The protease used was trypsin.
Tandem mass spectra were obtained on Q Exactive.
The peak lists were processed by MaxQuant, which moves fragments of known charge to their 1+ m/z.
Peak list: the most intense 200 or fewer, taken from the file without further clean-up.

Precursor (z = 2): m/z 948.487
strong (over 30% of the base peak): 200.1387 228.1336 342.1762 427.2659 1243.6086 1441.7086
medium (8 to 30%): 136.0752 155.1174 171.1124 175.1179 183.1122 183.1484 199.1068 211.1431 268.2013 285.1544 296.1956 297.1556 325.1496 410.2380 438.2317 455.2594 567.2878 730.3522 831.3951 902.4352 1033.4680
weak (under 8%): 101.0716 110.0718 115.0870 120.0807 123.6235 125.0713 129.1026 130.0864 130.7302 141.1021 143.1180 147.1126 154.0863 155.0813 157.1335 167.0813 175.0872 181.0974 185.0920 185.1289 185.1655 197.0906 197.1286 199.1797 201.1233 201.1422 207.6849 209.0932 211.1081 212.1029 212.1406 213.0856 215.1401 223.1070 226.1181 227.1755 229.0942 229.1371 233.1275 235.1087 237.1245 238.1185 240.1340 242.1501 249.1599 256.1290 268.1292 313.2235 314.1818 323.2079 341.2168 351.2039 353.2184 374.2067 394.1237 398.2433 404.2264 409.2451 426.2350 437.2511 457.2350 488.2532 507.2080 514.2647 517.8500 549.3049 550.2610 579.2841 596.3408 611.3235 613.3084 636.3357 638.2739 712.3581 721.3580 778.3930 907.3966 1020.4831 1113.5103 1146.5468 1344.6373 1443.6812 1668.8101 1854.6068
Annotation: 101.0716 imm Q; 136.0752 imm Y; 143.1180 internal IG-CO; 171.1124 internal IG; 175.1179 y_1; 181.0974 internal PT-H2O; 183.1484 internal LP-CO; 199.1068 internal PT; 200.1387 a_2; 201.1422 a_2 isotope; 211.1081 b_2-NH3; 211.1431 internal LP; 228.1336 b_2; 229.1371 b_2 isotope; 268.1292 b_3-NH3; 285.1544 b_3; 314.1818 a_4; 325.1496 b_4-NH3; 341.2168 internal IGGL; 342.1762 b_4; 404.2264 y_3; 409.2451 internal LPTP; 427.2659 a_5; 437.2511 b_5-H2O; 438.2317 b_5-NH3; 455.2594 b_5; 514.2647 internal PLMAT; 550.2610 y_4-NH3; 567.2878 y_4; 611.3235 internal PTPLMA; 613.3084 y_10-H2O++; 636.3357 b_7-NH3; 712.3581 y_12-H2O++; 721.3580 y_12++; 730.3522 y_5; 831.3951 y_6; 902.4352 y_7; 1033.4680 y_8; 1146.5468 y_9; 1243.6086 y_10; 1441.7086 y_12
Possible peptides: {"NIGGLPTPLMATYYTQR": "almost certain"}
Backbone bonds with an ion: 13 of 16; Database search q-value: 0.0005; Residues the ladder does not order: N1-I2, P6-T7, T15-Q16